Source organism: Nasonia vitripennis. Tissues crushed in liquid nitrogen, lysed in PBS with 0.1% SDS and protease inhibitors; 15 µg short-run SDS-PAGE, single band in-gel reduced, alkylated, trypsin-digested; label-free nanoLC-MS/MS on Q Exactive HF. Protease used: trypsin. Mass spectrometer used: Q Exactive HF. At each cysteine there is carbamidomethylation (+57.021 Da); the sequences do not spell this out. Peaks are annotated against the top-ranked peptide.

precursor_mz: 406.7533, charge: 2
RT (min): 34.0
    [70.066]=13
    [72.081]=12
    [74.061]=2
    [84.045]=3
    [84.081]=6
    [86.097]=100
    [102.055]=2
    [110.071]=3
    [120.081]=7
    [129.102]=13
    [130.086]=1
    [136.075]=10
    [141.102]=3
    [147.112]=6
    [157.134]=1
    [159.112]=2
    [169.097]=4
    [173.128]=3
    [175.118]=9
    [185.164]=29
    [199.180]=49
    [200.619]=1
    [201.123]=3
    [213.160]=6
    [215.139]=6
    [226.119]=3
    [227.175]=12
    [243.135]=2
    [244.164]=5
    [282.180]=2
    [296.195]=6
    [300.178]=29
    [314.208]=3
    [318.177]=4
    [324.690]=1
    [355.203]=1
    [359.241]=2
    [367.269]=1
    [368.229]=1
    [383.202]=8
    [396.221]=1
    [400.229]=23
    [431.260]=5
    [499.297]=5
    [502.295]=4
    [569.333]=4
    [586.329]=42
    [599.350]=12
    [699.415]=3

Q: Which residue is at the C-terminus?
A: Arginine [R].

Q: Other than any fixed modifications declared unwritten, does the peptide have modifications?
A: No, nothing to report.

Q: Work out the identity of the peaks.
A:
175.118 → y1 +R
400.229 → y3 +PQ
499.297 → y4 +V
586.329 → y5 +S
699.415 → y6 +L
227.175 → b2 +LL
314.208 → b3 +S
383.202 → y3-NH3
296.195 → b3-H2O
199.180 → a2
173.128 → int(LS-CO)
201.123 → int(LS)
226.119 → int(PQ)
70.066 → P immonium
72.081 → V immonium
84.045 → Q-NH3 immonium
86.097 → L/I immonium

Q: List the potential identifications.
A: LLSVPQR
Confidence: 95%
Further peaks fit a co-eluting peptide: VIPALNGK, charge 2, m/z 406.25; its peaks: y1 147.112, b2 213.160, y3 318.177, y4 431.260, y5 502.295, y6 599.350